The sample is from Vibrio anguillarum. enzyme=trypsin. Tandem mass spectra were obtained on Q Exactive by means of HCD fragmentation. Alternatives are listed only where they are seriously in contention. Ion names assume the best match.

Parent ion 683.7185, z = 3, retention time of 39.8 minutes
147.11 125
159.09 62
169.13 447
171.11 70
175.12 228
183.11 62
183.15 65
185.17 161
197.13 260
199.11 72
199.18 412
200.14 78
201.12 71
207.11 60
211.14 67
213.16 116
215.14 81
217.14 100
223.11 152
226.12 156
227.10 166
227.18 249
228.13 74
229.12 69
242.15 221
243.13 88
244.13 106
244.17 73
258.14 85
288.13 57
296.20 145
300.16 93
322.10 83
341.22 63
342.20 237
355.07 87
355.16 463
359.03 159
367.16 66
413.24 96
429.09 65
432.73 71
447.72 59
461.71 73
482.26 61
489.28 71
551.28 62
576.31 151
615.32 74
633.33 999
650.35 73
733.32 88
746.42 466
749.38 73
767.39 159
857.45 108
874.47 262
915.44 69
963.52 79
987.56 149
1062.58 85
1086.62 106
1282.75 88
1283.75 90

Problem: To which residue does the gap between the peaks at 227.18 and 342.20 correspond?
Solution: For a gap of 115.02, the match is aspartate (D), with residue mass 115.03.

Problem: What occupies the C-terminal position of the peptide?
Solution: Arginine, i.e. R.

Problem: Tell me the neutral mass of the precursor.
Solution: 2048.134 Da, obtained as 3 × (m/z − 1.00728).

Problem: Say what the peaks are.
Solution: 175.12 -> y1 +R, 489.28 -> y4 +SNL, 576.31 -> y5 +S, 633.33 -> y6 +G, 746.42 -> y7 +I, 874.47 -> y8 +Q, 987.56 -> y9 +L, 1086.62 -> y10 +V, 1282.75 -> y12 +PV, 227.18 -> b2 +LL, 342.20 -> b3 +D, 413.24 -> b4 +A, 767.39 -> b7 +PEQ, 963.52 -> b9 +PV, 1062.58 -> b10 +V, 615.32 -> y6-H2O, 857.45 -> y8-NH3, 749.38 -> b7-H2O, 199.18 -> a2, 169.13 -> PV-CO internal, 171.11 -> IG internal, 185.17 -> VL-CO internal, 197.13 -> PV internal, 199.11 -> PE-CO internal, 200.14 -> NL-CO internal, 201.12 -> LD-CO internal, 213.16 -> VL internal, 226.12 -> QP internal, 227.10 -> PE internal, 228.13 -> NL internal, 229.12 -> LD internal, 242.15 -> LQ internal, 258.14 -> IGS internal, 296.20 -> PVV internal, 300.16 -> LDA internal, 341.22 -> VLQ internal, 355.16 -> PEQ internal, 551.28 -> PEQPV internal, 650.35 -> PEQPVV internal, 1283.75 -> y12 13C

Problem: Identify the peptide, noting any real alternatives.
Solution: LLDAPEQPVVLQIGSSNLR
Posterior probability: 99%

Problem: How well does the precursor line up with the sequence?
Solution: Theory gives m/z 683.7161; the error is then +3.4 ppm.

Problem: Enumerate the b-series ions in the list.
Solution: b2, b3, b4, b7, b9 and b10.

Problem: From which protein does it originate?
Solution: Beta sliding clamp (EAY07_10205, A0AAW4AZ89), residues 206 to 224; the same sequence is also encoded elsewhere (other genes: 2).

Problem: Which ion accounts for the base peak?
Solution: What appears at m/z 633.33 is y6, namely the last 6 residues (GSSNLR), charge 1+.